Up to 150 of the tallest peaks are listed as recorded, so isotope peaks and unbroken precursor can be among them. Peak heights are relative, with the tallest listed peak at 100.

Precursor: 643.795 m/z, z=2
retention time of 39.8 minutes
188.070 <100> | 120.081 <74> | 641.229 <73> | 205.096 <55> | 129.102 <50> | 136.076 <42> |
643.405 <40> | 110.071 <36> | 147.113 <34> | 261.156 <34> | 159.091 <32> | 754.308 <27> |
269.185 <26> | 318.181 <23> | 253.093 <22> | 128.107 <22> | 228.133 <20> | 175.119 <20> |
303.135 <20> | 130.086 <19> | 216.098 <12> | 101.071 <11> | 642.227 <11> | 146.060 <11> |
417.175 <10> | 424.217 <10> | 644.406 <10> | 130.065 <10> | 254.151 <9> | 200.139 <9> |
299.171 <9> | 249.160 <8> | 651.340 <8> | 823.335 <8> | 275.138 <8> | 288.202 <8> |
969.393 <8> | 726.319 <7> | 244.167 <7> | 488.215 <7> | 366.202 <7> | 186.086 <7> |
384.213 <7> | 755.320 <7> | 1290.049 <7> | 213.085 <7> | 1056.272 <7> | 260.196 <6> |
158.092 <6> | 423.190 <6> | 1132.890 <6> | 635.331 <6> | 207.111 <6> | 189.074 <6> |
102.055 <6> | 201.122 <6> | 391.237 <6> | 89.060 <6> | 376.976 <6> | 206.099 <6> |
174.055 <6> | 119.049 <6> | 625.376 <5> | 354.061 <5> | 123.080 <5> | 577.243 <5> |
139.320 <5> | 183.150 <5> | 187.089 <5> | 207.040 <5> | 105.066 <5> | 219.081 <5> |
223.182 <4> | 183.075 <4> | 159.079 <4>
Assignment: HDWSDISQLW
Est. probability: 0.98
Modified residues: none
Calculated mass: 1285.5728 Da
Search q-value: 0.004
Protein match: Oxysterol-binding protein homolog 3 (OSH3, P38713)
Residues: 987-996
Taxon: Saccharomyces cerevisiae
Observed mass: 1285.575 Da
Ion assignments: {"101.071": "Imm-Q", "110.071": "Imm-H", "159.091": "Imm-W", "205.096": "y1", "206.099": "y1 M+1", "253.093": "b2", "318.181": "y2", "641.229": "b5", "642.227": "b5 M+1", "726.319": "a6", "754.308": "b6", "823.335": "b7-H2O", "969.393": "b8"}

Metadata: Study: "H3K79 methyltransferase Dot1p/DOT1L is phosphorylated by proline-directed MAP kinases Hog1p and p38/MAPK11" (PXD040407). Organism: Saccharomyces cerevisiae. Peptides analysed by nano-LC-MS/MS with HCD on an Orbitrap (Q Exactive). The sample: material: purified Dot1p protein (gel band). Peptides were generated by digestion with trypsin. MS instrument: Q Exactive HF.